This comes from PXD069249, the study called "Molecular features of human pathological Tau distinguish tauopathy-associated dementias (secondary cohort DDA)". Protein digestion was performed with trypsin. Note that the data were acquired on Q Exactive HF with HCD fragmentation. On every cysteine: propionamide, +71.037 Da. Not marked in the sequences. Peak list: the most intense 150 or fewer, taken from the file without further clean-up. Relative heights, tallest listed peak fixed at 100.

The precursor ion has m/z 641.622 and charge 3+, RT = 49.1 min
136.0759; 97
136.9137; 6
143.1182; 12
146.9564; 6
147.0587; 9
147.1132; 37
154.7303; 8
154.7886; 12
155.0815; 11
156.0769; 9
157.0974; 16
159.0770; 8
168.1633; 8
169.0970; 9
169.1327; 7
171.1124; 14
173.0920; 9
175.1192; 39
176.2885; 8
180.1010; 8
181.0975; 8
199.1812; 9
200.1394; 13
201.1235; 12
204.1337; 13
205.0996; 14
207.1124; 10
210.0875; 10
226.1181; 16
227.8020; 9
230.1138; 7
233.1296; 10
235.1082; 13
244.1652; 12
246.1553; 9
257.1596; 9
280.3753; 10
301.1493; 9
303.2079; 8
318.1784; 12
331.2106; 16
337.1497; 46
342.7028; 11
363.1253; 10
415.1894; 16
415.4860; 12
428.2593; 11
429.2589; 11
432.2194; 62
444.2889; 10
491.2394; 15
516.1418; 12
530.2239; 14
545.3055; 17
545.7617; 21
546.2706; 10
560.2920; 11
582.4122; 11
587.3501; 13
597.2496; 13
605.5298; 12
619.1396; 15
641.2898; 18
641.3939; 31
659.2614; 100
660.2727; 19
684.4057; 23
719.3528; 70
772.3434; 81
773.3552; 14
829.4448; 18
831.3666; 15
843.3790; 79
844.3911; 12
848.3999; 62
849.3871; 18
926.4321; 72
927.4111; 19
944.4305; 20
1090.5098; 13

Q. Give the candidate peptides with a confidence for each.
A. EREDEIATMECINNGK (0.99)

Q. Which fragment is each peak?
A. 147.1132 = y_1, 155.0815 = internal AT-H2O, 173.0920 = internal AT, 204.1337 = y_2, 301.1493 = y_3-NH3, 318.1784 = y_3, 415.1894 = b_3, 432.2194 = y_4, 530.2239 = b_4, 545.3055 = y_5, 659.2614 = b_5, 719.3528 = y_6, 772.3434 = b_6, 831.3666 = y_7-NH3, 843.3790 = b_7, 848.3999 = y_7, 926.4321 = b_8-H2O, 927.4111 = b_8-NH3, 944.4305 = b_8

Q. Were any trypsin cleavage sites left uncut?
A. The enzyme failed to cut after R2, giving a count of 1.

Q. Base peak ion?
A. m/z 659.2614 corresponds to b_5, i.e. the first 5 residues (EREDE), charge 1+.